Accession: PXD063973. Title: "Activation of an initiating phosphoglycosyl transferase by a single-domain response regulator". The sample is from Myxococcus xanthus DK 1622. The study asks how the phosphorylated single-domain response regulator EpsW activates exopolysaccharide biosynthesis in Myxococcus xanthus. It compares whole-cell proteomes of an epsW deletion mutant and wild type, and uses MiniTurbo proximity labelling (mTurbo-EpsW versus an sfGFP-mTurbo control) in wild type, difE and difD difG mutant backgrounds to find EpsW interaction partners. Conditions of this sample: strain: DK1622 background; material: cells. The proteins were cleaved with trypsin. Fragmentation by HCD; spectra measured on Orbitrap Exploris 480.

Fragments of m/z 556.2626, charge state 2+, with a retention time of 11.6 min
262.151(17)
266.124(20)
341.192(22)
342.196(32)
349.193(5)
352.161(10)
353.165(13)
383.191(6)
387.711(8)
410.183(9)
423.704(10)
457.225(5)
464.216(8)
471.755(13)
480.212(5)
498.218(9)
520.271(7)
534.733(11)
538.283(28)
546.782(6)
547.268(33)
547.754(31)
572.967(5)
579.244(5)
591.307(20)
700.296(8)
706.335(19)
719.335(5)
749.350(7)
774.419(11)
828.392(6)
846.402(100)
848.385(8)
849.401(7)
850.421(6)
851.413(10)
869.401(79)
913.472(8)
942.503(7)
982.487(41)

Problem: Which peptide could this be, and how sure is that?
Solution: QHPGIDDAMK
Certainty: 99%

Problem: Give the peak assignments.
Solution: 266.124 = b2 | 349.193 = y3 | 383.191 = internal PGID | 423.704 = y8^2+ | 464.216 = y4 | 498.218 = internal PGIDD | 547.754 = parent-NH3^2+ | 579.244 = y5 | 749.350 = y7 | 828.392 = y8-H2O | 846.402 = y8
Likely interfering peptide: KLYDTVESR (2+), giving 262.151 = y2 | 591.307 = y5 | 706.335 = y6 | 869.401 = y7 | 982.487 = y8